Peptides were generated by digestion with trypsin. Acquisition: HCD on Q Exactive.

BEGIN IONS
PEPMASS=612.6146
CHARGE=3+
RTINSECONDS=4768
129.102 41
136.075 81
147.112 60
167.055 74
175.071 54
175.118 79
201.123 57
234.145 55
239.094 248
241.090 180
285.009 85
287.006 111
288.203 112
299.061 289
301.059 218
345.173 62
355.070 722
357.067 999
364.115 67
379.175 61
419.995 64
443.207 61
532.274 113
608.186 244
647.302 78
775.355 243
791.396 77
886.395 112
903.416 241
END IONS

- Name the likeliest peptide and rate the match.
  TM[Oxidation]DEDIVIQQDDEIR [secure]

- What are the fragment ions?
  608.186	b5
775.355	y6
903.416	y7
532.274	y4
886.395	y7-NH3
288.203	y2
175.118	y1
647.302	y5
364.115	b3
443.207	y7-H2O 2+
379.175	y6-H2O 2+

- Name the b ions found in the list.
  b3 and b5.

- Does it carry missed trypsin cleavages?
  It has none.

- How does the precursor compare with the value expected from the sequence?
  The calculated m/z comes out at 612.6158, for an error of -1.9 ppm.

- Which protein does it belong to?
  DNA-directed RNA polymerase II subunit RPB7 (POLR2G, P62487), residues 130 to 144.